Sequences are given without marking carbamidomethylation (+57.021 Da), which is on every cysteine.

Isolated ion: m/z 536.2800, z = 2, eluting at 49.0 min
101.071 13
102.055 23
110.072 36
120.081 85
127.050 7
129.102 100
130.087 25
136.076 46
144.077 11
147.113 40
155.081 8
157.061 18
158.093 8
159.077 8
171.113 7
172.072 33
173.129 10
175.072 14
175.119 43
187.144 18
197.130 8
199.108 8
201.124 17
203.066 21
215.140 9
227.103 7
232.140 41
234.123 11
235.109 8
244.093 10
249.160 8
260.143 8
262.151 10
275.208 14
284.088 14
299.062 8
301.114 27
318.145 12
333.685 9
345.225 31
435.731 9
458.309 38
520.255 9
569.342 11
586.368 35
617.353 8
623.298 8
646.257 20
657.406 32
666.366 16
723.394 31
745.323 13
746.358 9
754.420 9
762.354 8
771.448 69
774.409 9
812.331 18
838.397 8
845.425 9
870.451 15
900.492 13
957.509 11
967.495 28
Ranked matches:
  NGENAQLLGR (0.99)
PTMs: none | Calculated mass: 1070.5469 Da | Precursor error: -1.3 ppm | Explained intensity: 36% | Neutral mass: 1070.545 Da | Residues the ladder does not order: none
Annotated peaks:
771.448 → y7
175.119 → y1
232.140 → y2
458.309 → y4
586.368 → y5
172.072 → b2
657.406 → y6
345.225 → y3
301.114 → b3
102.055 → Imm-E
284.088 → b3-NH3
900.492 → y8
101.071 → Imm-Q
144.077 → a2
569.342 → y5-NH3
957.509 → y9
754.420 → y7-NH3
158.093 → y1-NH3

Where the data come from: Derived from Dreissena rostriformis bugensis. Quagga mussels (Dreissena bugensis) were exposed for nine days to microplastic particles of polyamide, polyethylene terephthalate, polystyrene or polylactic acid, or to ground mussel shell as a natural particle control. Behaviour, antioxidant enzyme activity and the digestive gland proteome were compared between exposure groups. Sample conditions: material: digestive gland. Proteins were subjected to digestion with trypsin. The mass spectrometer was Q Exactive HF-X.